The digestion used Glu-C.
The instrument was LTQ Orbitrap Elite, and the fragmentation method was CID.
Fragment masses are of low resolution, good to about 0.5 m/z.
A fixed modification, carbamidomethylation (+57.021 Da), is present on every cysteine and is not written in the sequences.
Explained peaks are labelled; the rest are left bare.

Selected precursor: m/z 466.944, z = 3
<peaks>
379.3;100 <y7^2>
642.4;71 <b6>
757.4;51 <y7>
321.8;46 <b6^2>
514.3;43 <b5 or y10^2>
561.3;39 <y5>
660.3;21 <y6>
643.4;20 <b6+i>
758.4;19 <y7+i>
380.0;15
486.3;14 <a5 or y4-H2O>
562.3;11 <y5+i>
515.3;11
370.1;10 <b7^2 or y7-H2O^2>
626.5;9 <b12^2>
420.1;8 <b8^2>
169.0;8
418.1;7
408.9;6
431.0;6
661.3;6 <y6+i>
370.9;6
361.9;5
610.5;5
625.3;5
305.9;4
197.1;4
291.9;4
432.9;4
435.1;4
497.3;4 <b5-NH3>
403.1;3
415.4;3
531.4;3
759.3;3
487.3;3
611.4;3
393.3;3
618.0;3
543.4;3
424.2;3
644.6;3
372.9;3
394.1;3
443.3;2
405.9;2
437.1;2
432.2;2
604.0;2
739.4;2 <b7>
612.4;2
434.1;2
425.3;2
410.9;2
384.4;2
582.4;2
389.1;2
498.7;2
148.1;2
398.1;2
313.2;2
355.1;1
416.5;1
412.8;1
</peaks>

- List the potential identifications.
  RKSAAKPVGRTVE
Reliability: secure, 99%

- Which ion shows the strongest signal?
  At m/z 379.3: y7^2, corresponding to the last 7 residues (PVGRTVE), charge 2+.

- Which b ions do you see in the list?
  b6, b7, b8 and b12.